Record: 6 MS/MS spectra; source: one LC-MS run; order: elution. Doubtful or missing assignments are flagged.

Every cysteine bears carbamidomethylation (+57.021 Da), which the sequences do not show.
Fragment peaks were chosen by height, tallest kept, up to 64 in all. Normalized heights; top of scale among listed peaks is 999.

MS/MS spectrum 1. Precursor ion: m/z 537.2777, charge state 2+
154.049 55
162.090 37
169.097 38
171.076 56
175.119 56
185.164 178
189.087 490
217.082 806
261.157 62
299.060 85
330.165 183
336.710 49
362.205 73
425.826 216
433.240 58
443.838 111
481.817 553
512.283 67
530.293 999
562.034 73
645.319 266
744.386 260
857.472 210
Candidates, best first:
1. SEIVDPATNK (99%)
Error: +0.7 ppm
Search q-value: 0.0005
Neutral mass: 1072.541 Da
What each peak is:
169.097 → PA internal
189.087 → a2
217.082 → b2
261.157 → y2
330.165 → b3
362.205 → y3
433.240 → y4
512.283 → y5-H2O
530.293 → y5
645.319 → y6
744.386 → y7
857.472 → y8

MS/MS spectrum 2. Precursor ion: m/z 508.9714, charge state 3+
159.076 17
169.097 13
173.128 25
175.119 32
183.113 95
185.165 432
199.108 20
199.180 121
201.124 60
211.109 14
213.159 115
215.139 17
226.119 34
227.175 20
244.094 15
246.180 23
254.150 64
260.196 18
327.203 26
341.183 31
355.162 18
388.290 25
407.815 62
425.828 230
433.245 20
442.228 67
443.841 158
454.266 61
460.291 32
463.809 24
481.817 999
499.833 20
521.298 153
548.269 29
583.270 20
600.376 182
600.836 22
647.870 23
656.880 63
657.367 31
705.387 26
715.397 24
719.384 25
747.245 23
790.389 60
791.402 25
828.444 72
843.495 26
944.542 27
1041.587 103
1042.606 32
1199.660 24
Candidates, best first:
1. VIISAPTKDPDK(+14.02)VK (60%)
2. VIISAPTKDPD(+14.02)KVK (20%)
3. VIISAPTKDPDKVK(+14.02) (5%)
These differ only in where the modification sits.
Neutral mass: 1523.892 Da
What each peak is (best match):
185.165 → a2
213.159 → b2
246.180 → y2
327.203 → PTK internal
341.183 → KDP internal
388.290 → y3
442.228 → PTKD internal
454.266 → b9-H2O++
521.298 → y9++
600.376 → y5
647.870 → y12-H2O++
656.880 → y12++
715.397 → y6
843.495 → y7
944.542 → y8
1041.587 → y9
1199.660 → y11

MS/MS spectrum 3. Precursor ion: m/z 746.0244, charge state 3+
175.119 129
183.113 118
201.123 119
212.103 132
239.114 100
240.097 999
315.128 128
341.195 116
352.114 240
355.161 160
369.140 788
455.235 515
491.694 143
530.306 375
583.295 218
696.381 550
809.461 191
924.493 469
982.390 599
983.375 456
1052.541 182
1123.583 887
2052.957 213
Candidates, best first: unidentified
Neutral mass: 2235.051 Da

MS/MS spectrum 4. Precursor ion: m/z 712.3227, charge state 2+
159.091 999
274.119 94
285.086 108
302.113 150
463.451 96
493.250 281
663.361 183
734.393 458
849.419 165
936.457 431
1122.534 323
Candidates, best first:
1. WDWSDAAANFAR(+14.02) (35%)
Neutral mass: 1422.631 Da
What each peak is:
159.091 → immonium W
274.119 → a2
302.113 → b2
663.361 → y6
734.393 → y7
849.419 → y8
936.457 → y9
1122.534 → y10

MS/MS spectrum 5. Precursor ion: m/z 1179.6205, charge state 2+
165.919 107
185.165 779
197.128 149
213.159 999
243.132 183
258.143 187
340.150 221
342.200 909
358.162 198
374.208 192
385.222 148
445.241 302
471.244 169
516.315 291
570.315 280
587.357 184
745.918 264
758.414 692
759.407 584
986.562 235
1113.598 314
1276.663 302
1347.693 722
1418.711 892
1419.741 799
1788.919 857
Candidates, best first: none found
Neutral mass: 2357.226 Da

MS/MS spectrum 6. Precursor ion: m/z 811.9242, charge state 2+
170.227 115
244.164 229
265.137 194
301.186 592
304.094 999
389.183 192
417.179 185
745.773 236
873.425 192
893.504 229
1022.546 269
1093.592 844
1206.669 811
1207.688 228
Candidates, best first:
1. GMDILAESVAVTLGPK + a sodium ion in place of a proton (+21.982 Da) (site open) (40%)
Neutral mass: 1621.834 Da
What each peak is:
244.164 → y2
301.186 → y3
304.094 → b3
389.183 → a4
417.179 → b4
1022.546 → y10
1093.592 → y11
1206.669 → y12

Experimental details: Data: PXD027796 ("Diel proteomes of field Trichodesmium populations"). Sample details: organism: Trichodesmium; material: colonies of mixed morphology; setting: open ocean surface, subtropical Atlantic; extract: SDS protein extract, tryptic digest. Peptides were produced with trypsin as the protease. Spectrometer: Q Exactive HF.